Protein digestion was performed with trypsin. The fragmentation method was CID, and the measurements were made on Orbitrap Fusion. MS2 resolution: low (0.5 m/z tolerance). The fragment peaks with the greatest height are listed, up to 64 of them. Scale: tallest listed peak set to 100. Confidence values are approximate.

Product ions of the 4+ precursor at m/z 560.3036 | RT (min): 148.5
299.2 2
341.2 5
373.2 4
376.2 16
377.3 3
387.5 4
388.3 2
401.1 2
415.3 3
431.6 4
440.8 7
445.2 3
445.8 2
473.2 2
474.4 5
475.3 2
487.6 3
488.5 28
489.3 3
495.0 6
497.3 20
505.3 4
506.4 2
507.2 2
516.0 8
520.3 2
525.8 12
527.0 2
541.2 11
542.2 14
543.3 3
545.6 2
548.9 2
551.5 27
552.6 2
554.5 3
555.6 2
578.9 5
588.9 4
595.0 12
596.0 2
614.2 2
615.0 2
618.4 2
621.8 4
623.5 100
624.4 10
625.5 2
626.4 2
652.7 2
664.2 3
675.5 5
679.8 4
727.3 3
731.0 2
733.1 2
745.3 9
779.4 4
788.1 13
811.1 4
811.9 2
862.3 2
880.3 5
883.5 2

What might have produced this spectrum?
HGENIIDTLGAEVDRLEK[TMT6plex] [firm, 99%]

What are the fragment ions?
ion	m/z
y1	376.2
y1 iso1	377.3
b9-H2O++	488.5
b9++	497.3
y2	505.3
b10++ or y12+++	525.8
b15+++	541.2
y8++ or y14-H2O+++	595.0
y3	618.4
y9++	623.5
y10++	679.8
b7	779.4
y12++	788.1
b8	880.3

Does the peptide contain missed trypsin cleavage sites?
Yes: after R15 (1 in all).

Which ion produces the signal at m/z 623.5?
The ion y9++ accounts for m/z 623.5: the last 9 residues (GAEVDRLEK), charge 2+.

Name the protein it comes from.
Proton-coupled zinc antiporter SLC30A9, mitochondrial (SLC30A9, Q6PML9), residues 534 to 551.